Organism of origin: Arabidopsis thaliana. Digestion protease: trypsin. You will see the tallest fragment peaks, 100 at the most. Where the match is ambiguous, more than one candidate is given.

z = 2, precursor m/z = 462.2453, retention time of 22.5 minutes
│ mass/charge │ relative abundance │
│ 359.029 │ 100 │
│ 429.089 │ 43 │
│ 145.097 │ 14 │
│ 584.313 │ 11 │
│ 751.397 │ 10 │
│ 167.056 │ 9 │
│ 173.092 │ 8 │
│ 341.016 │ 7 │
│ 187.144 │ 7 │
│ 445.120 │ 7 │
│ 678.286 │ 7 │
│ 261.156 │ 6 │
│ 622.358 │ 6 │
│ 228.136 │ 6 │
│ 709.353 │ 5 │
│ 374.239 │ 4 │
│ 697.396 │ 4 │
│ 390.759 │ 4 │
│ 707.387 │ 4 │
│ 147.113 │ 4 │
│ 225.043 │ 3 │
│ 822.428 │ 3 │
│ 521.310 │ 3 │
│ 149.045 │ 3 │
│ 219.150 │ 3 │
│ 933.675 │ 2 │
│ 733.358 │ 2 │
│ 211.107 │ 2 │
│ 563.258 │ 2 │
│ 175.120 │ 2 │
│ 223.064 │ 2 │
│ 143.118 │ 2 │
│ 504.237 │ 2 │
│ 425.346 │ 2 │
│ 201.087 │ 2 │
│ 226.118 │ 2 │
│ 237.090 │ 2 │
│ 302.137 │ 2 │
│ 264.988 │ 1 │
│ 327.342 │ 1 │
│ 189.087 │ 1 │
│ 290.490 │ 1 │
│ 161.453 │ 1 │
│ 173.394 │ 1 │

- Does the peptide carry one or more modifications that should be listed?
  Nope.

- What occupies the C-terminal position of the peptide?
  Lysine, K.

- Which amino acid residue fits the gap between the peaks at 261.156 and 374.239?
  The interval measures 113.083 and matches leucine or isoleucine (L/I), residue mass 113.084.

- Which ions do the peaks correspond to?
  147.113 y1, 261.156 y2, 374.239 y3, 521.310 y4, 622.358 y5, 751.397 y6, 822.428 y7, 173.092 b2, 302.137 b3, 145.097 a2

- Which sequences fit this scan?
  1. TAETFLNK (prob. 0.99)

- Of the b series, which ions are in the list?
  b2 and b3.

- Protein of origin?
  Kinesin-like protein KIN-5C (KIN5C, P82266), residues 223 to 230; it is shared, with other genes numbering 2.